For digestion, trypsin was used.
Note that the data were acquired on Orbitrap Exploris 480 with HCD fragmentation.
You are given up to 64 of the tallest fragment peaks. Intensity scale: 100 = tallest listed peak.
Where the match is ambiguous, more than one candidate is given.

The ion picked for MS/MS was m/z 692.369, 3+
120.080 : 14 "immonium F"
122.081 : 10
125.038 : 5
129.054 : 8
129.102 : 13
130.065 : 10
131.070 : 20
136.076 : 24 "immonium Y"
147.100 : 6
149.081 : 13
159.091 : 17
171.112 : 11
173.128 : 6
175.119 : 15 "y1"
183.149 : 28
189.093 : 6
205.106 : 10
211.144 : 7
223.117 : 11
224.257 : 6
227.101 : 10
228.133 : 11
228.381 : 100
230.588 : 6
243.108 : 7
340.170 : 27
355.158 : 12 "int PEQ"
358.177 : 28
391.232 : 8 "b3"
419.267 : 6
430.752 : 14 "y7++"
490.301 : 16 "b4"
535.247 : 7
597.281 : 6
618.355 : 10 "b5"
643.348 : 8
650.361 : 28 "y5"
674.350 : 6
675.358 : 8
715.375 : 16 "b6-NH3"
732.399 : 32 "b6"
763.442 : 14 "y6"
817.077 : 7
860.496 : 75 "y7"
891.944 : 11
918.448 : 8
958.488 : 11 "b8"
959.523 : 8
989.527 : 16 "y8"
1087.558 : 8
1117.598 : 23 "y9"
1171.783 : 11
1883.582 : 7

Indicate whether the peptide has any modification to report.
No.

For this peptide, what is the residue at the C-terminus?
Arginine, symbol R.

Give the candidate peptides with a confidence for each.
- KYVVQNPEQEPLSQFLR, 0.99